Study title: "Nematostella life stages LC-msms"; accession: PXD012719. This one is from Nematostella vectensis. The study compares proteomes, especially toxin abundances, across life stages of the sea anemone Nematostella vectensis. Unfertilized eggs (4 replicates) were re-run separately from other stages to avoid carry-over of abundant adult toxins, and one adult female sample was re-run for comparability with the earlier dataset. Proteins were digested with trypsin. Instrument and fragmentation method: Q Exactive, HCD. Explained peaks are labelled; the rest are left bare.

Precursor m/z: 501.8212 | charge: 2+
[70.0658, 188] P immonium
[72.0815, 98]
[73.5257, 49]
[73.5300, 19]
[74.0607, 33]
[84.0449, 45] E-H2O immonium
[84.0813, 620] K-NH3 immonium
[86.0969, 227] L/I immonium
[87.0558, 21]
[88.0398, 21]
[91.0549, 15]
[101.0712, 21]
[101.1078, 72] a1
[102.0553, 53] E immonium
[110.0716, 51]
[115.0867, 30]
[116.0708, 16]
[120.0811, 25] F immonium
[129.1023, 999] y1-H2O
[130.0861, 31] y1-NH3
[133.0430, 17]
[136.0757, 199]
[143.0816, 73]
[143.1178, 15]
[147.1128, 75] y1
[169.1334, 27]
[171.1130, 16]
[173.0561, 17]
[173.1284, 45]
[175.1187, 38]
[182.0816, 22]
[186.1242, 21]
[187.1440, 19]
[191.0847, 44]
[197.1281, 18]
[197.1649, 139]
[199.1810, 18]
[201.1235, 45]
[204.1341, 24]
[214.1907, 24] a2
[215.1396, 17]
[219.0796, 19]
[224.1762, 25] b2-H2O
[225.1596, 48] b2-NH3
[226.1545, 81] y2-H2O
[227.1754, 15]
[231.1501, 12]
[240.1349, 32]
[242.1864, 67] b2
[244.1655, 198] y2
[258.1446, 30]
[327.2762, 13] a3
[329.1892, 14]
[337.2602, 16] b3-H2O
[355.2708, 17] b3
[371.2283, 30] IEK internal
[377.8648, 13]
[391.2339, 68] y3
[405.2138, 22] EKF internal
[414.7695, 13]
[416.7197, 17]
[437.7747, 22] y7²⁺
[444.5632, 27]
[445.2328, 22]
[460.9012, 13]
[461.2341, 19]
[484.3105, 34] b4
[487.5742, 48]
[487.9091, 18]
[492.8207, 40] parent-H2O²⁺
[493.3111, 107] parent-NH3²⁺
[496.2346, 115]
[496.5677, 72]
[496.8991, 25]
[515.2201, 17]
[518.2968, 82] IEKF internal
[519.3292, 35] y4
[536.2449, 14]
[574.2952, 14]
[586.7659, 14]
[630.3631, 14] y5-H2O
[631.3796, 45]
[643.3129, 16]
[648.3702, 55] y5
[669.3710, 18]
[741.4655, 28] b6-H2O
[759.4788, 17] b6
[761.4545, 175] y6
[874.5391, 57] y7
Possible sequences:
1) KIIEKFPK | 99%
Mods: none | Molecular formula: C49H83N11O11 | Error: +0.5 ppm | Bond coverage: 7 of 7 | Protein match: Uncharacterized protein (NEMVEDRAFT_v1g200105, A7RPE6) | Protein positions: 28-35 | Protein's organism: Nematostella vectensis